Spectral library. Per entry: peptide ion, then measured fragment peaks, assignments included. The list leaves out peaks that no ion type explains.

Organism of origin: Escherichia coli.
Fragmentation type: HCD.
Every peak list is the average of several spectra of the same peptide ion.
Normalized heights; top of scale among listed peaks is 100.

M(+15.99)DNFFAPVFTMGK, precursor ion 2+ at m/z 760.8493
120.081 ... 26 "imm F"
199.071 ... 7 "b2-CH4SO"
204.134 ... 31 "y2"
263.070 ... 67 "b2"
313.114 ... 10 "b3-CH4SO"
335.177 ... 15 "y3"
377.112 ... 28 "b3"
436.221 ... 30 "y4"
445.245 ... 10 "internal-PVFT"
496.183 ... 9 "a4"
524.183 ... 28 "b4"
583.291 ... 14 "y5"
751.855 ... 10 "p-H2O++"
779.413 ... 100 "y7"
850.450 ... 59 "y8"
997.516 ... 50 "y9"
1144.576 ... 9 "y10"
Chance of being right: 0.99